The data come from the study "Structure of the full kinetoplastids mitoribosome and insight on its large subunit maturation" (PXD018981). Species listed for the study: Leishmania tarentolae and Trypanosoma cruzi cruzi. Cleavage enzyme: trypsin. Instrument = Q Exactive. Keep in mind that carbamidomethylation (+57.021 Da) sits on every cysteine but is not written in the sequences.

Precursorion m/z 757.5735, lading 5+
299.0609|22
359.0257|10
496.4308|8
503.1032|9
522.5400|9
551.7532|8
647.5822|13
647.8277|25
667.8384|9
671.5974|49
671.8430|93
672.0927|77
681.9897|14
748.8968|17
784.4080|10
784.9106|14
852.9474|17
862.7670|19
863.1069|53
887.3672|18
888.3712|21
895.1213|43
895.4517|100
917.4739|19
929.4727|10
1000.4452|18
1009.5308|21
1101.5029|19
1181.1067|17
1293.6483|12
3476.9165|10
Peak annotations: 895.45 y23^3+ isotope, 863.11 y22^3+ isotope, 895.12 y23^3+, 862.77 y22^3+, 1101.50 b9, 1000.45 b8, 887.37 b7, 748.90 y12^2+, 852.95 y14^2+, 784.91 y13^2+ isotope, 1293.65 y22^2+, 784.41 y13^2+
Peptide call: YTHSPWDITPPEDEVALQHASEIFNAYVLERR (low, 60%)